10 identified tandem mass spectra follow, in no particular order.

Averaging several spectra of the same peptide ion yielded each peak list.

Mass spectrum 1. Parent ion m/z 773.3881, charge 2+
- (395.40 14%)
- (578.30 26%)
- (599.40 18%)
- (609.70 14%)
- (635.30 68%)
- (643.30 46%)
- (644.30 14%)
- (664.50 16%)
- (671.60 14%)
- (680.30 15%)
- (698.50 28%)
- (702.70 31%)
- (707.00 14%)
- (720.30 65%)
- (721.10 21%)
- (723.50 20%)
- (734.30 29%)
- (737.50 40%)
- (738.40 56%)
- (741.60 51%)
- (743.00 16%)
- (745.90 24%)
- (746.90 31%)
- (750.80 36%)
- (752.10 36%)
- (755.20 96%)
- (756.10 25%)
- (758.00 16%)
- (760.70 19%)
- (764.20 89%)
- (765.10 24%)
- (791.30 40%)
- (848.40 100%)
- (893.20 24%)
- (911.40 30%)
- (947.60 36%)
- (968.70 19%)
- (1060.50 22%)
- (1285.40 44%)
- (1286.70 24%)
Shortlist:
  ADSVLIVGGVGC[+57.0215]NER (confidence 0.99)
Molecular formula: C63H108N20O23S
Fragment assignments: 578.30 = y4; 635.30 = y5; 734.30 = y6; 791.30 = y7; 848.40 = y8; 947.60 = y9; 1060.50 = y10; 599.40 = b6; 698.50 = b7; 911.40 = b10; 968.70 = b11; 671.60 = y13-H2O^2+; 680.30 = b7-H2O or y13^2+; 764.20 = precursor-H2O^2+

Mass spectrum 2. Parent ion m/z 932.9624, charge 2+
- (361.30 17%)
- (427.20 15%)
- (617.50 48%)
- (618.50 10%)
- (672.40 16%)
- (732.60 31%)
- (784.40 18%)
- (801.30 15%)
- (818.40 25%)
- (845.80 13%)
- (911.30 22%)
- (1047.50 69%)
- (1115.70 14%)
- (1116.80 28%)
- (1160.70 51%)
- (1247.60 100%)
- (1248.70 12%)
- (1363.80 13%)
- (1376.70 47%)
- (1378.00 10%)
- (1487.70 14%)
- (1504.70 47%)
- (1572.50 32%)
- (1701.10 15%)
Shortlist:
  FNVQESLDSIDDLIEK (confidence 0.99)
Molecular formula: C81H129N19O31
Fragment assignments: 617.50 = y5; 732.60 = y6; 845.80 = y7; 1047.50 = y9; 1160.70 = y10; 1247.60 = y11; 1376.70 = y12; 1504.70 = y13; 361.30 = b3; 818.40 = b7; 1363.80 = b12; 1487.70 = y13-NH3; 801.30 = b7-NH3; 1115.70 = b10-H2O; 1116.80 = b10-NH3; 1701.10 = b15-H2O or y15-NH3

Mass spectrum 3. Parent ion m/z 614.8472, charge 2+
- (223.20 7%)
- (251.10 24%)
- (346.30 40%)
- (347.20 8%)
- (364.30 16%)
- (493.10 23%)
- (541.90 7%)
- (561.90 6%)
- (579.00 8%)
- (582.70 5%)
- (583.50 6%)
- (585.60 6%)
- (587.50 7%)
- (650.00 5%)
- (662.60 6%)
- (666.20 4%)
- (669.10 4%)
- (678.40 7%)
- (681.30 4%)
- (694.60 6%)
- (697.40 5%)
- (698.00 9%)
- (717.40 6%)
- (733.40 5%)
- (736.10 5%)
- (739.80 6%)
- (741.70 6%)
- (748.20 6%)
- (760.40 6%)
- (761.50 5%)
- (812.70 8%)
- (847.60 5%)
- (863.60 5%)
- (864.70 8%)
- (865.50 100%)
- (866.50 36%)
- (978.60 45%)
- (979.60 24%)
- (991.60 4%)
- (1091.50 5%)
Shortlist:
  HIIFMDAILR (confidence 0.90)
Molecular formula: C57H93N15O13S
Fragment assignments: 587.50 = y5; 865.50 = y7; 978.60 = y8; 251.10 = b2; 364.30 = b3; 847.60 = y7-H2O; 346.30 = b3-H2O; 223.20 = a2; 866.50 = y7 13C; 979.60 = y8 13C

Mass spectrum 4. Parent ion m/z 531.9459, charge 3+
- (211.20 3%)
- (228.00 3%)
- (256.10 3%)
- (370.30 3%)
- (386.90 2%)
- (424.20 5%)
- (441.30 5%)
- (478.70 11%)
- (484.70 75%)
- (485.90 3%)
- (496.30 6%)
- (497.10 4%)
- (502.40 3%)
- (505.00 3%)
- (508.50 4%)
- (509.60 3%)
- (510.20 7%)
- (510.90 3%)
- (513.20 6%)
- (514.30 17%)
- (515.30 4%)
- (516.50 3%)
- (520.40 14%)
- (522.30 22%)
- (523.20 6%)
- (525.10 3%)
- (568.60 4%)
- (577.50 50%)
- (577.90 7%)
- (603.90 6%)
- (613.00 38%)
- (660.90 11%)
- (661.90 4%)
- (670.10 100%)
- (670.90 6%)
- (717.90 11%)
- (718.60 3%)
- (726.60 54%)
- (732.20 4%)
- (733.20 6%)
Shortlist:
  AAINASPTQHEVVEK (confidence 0.90)
Molecular formula: C68H112N20O24
Fragment assignments: 577.50 = y10^2+; 613.00 = y11^2+; 670.10 = y12^2+; 726.60 = y13^2+; 484.70 = y13^3+; 256.10 = b3; 370.30 = b4; 441.30 = b5; 496.30 = b10^2+; 660.90 = y12-H2O^2+; 478.70 = y13-H2O^3+; 424.20 = b5-NH3

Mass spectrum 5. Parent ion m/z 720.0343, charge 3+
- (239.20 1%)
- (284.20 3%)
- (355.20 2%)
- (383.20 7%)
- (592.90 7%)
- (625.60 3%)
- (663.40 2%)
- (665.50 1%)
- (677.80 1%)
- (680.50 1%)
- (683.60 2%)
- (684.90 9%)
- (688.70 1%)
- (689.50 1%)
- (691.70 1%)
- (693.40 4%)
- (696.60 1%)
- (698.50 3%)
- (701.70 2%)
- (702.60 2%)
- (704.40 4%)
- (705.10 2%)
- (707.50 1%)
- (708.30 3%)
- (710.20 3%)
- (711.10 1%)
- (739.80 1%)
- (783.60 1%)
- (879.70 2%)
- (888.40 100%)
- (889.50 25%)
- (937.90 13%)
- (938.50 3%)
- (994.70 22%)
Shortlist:
  GILVPLSAIM[+15.9949]TC[+57.0215]EHGELSSK (confidence 0.90)
Molecular formula: C92H156N24O31S2
Fragment assignments: 704.40 = y12^2+; 888.40 = y16^2+; 592.90 = y16^3+; 937.90 = y17^2+; 994.70 = y18^2+; 284.20 = b3; 383.20 = b4

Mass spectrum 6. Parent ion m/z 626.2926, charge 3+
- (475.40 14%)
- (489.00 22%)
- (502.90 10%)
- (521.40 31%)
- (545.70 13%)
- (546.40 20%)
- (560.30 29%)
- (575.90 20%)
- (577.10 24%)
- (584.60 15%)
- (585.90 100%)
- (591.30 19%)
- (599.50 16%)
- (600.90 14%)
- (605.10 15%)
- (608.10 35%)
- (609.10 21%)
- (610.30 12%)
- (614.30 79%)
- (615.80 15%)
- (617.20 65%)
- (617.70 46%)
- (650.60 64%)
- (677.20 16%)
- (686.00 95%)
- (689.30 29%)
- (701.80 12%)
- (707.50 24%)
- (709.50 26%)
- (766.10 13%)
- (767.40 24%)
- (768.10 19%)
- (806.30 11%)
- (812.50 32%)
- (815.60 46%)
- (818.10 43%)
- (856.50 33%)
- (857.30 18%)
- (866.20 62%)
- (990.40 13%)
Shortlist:
  ELTYAEEGQM[+15.9949]YAQVTK (confidence 0.99)
Molecular formula: C81H125N19O30S
Fragment assignments: 475.40 = y4; 546.40 = y5; 709.50 = y6; 856.50 = y7; 521.40 = y9^2+; 585.90 = y10^2+; 650.60 = y11^2+; 686.00 = y12^2+; 767.40 = y13^2+; 818.10 = y14^2+; 707.50 = b6; 701.80 = b12^2+; 766.10 = b13^2+; 815.60 = b14^2+; 866.20 = b15^2+; 560.30 = b5-H2O; 689.30 = b6-H2O; 575.90 = b10-H2O^2+

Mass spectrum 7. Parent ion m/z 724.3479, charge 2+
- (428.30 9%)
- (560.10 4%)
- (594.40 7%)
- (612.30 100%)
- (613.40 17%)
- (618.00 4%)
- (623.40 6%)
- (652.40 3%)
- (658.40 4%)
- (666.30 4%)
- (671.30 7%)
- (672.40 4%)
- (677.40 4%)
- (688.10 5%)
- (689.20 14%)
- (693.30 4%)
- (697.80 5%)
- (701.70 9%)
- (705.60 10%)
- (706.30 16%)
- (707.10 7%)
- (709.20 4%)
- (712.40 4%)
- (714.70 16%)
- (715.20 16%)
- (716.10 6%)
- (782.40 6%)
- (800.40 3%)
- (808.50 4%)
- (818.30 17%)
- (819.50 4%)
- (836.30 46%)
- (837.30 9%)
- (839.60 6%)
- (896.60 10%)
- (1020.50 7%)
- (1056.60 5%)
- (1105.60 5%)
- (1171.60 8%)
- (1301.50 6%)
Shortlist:
  FEDC[+57.0215]GGGIPSPAIK (confidence 0.99)
Molecular formula: C63H98N16O21S
Fragment assignments: 428.30 = y4; 612.30 = y6; 782.40 = y8; 839.60 = y9; 896.60 = y10; 1056.60 = y11; 1171.60 = y12; 666.30 = b6; 836.30 = b8; 1020.50 = b10; 1301.50 = b13; 594.40 = y6-H2O; 818.30 = b8-H2O; 715.20 = precursor-H2O^2+; 613.40 = y6 13C; 837.30 = b8 13C

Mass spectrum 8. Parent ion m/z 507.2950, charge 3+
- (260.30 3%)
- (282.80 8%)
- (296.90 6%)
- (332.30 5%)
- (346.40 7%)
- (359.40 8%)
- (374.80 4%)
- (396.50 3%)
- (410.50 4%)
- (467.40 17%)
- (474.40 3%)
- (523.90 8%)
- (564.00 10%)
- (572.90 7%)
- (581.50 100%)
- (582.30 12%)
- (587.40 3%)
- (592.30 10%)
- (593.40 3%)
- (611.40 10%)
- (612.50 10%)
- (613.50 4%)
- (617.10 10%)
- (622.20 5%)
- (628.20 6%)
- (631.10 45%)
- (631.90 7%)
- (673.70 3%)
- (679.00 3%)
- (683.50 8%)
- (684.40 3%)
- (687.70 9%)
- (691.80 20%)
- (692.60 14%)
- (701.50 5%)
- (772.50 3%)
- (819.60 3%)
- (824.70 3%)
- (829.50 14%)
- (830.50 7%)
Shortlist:
  HQRGIVGANLDVIK (confidence 0.99)
Molecular formula: C66H114N22O19
Fragment assignments: 260.30 = y2; 359.40 = y3; 474.40 = y4; 587.40 = y5; 701.50 = y6; 772.50 = y7; 829.50 = y8; 628.20 = y12^2+; 592.30 = b5; 296.90 = b5^2+; 346.40 = b6^2+; 374.80 = b7^2+; 819.60 = b8; 410.50 = b8^2+; 467.40 = b9^2+; 523.90 = b10^2+; 581.50 = b11^2+; 631.10 = b12^2+; 687.70 = b13^2+; 593.40 = b5 13C; 830.50 = y8 13C

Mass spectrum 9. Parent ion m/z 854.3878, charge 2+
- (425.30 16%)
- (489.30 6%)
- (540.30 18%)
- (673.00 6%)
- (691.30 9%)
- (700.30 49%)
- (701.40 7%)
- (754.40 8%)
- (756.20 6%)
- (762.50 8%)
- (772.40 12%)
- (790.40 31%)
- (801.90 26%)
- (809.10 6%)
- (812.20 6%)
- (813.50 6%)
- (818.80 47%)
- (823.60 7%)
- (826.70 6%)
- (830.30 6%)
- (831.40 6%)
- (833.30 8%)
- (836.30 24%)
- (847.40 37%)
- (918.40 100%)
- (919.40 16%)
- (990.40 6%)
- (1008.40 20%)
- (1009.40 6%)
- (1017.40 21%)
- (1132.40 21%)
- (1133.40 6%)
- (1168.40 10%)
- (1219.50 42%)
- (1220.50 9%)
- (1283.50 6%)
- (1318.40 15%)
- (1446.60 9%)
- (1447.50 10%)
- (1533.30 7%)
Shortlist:
  IFEVSDVAFC[+57.0215]DYSR (confidence 0.99)
Molecular formula: C76H110N18O25S
Fragment assignments: 425.30 = y3; 540.30 = y4; 700.30 = y5; 847.40 = y6; 918.40 = y7; 1017.40 = y8; 1132.40 = y9; 1219.50 = y10; 1318.40 = y11; 1447.50 = y12; 489.30 = b4; 691.30 = b6; 790.40 = b7; 1008.40 = b9; 1168.40 = b10; 1283.50 = b11; 1446.60 = b12; 830.30 = y6-NH3; 772.40 = b7-H2O; 990.40 = b9-H2O; 701.40 = y5 13C; 919.40 = y7 13C; 1009.40 = b9 13C; 1133.40 = y9 13C; 1220.50 = y10 13C

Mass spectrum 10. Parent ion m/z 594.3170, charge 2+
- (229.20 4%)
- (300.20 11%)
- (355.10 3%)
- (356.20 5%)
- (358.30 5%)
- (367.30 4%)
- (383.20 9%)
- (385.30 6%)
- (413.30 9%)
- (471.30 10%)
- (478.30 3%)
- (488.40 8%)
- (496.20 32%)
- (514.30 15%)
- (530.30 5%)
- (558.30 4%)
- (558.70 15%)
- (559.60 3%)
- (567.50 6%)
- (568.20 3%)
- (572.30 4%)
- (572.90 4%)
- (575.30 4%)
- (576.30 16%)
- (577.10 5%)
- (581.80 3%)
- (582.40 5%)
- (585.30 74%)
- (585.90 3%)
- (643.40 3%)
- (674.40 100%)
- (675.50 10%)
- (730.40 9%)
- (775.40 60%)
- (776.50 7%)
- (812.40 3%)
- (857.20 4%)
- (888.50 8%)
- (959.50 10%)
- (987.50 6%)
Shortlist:
  IDALTPSDLSR (confidence 0.99)
Molecular formula: C50H86N14O19
Fragment assignments: 674.40 = y6; 775.40 = y7; 888.50 = y8; 959.50 = y9; 229.20 = b2; 300.20 = b3; 413.30 = b4; 514.30 = b5; 358.30 = y3-NH3; 471.30 = y9-H2O^2+; 496.20 = b5-H2O; 385.30 = a4; 585.30 = precursor-H2O^2+; 675.50 = y6 13C; 776.50 = y7 13C

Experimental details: Species sampled: Schizosaccharomyces pombe. Acquired with CID fragmentation. Fragment m/z values are accurate only to about 0.5.